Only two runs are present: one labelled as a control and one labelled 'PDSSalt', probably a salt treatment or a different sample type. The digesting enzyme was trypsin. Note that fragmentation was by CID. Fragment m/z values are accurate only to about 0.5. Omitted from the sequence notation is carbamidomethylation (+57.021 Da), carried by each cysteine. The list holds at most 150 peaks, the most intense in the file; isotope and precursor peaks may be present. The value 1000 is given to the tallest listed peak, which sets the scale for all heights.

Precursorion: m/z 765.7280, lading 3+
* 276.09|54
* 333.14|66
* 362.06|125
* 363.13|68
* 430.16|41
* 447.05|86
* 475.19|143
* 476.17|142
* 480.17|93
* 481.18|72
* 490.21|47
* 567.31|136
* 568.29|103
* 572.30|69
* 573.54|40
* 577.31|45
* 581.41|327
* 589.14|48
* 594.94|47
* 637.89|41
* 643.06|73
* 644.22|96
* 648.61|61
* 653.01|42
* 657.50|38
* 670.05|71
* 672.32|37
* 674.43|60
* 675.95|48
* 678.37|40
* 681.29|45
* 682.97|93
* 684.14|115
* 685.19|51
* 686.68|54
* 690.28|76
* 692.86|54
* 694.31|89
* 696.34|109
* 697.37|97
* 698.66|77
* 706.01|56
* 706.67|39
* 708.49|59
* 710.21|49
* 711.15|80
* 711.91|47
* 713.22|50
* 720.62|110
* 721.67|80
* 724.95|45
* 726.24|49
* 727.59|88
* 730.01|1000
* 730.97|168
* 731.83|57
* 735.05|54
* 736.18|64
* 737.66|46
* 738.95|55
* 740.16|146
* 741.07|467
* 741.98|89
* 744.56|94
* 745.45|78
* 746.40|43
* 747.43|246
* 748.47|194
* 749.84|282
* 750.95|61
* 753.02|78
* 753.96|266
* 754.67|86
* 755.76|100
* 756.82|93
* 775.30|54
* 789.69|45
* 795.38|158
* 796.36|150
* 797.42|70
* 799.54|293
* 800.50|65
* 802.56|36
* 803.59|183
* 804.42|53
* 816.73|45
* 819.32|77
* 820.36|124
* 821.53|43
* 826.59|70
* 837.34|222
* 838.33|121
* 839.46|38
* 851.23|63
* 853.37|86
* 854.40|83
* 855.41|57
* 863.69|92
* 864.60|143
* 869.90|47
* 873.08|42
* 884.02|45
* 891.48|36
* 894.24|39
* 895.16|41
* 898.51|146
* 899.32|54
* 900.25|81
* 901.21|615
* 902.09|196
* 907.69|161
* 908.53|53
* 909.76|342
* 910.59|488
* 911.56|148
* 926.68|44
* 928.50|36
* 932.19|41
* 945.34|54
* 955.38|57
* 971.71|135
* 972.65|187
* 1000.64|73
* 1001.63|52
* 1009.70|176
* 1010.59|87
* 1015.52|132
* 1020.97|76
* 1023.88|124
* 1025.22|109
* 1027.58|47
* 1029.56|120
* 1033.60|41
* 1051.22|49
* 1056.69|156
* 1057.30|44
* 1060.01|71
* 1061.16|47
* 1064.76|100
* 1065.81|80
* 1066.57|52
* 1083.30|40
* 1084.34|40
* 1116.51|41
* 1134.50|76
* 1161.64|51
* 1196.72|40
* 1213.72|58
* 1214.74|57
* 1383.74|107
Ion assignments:
* 276.09 = y(2)
* 490.21 = y(4)
* 577.31 = y(5)
* 1064.76 = y(9)
* 1161.64 = y(10)
* 581.41 = y(10)²⁺
* 730.01 = y(13)²⁺
* 910.59 = y(16)²⁺
* 837.34 = b(7)
* 1134.50 = b(10)
* 696.34 = b(12)²⁺
* 820.36 = b(7)-NH3
* 821.53 = b(7)-NH3 isotope
* 838.33 = b(7) isotope
* 1065.81 = y(9) isotope
ID: VNFDITFPSIPCTLLSVDTR, highly likely, 90%
PTMs: only the fixed ones | Molecular formula: C103H163N25O32S | Theoretical neutral mass: 2294.1617 Da | Precursor error: +0.2 ppm | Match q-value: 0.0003 | Neutral mass: 2294.162 Da | Residues whose order the peaks leave open: V1-D4, I5-F7, P8-I10, T13-L15, V17-D18, T19-R20